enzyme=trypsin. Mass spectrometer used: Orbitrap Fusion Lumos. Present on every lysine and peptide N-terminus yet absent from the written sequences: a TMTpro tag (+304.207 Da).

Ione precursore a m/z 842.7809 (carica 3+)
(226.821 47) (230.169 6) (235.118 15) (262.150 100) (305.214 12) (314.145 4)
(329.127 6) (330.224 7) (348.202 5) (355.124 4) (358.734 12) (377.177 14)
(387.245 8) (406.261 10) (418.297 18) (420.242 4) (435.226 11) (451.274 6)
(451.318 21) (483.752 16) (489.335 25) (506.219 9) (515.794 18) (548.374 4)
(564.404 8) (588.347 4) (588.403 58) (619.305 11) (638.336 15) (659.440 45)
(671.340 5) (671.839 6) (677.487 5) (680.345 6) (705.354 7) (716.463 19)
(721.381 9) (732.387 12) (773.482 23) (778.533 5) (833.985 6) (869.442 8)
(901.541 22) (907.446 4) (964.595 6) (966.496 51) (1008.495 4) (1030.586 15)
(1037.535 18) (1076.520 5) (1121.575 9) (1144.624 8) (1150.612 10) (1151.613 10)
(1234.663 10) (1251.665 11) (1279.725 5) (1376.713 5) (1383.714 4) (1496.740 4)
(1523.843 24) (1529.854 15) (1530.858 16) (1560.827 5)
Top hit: IAVAGGQENMTLAPHLLEN[Deamidated]SR
Confidence: 99%
Formula: C102[13C]7H181N29[15N]2O35S; Theoretical neutral mass: 2525.3233 Da; Precursor error: -0.9 ppm; Protein match: Probable acetyl-CoA acetyltransferase (Bd2095, Q6MLB9); Location: 109-129; Species: Bdellovibrio bacteriovorus; Stretches of unproven order: S20-R21
Fragment annotation:
| m/z | ion |
|---|---|
| 262.150 | y2 |
| 377.177 | y3 |
| 506.219 | y4 |
| 619.305 | y5 |
| 732.387 | y6 |
| 869.442 | y7 |
| 435.226 | y7^2+ |
| 966.496 | y8 |
| 483.752 | y8^2+ |
| 1037.535 | y9 |
| 1150.612 | y10 |
| 1251.665 | y11 |
| 1496.740 | y13 |
| 418.297 | b1 |
| 489.335 | b2 |
| 588.403 | b3 |
| 659.440 | b4 |
| 716.463 | b5 |
| 773.482 | b6 |
| 901.541 | b7 |
| 1030.586 | b8 |
| 1144.624 | b9 |
| 1376.713 | b11 |
| 1560.827 | b13 |
| 235.118 | int(PH) |
| 314.145 | int(AGGQ) |
| 348.202 | int(PHL) |
| 705.354 | int(PHLLEN[Deamidated]) |
| 305.214 | tag ion |
| 1151.613 | y10 isotope |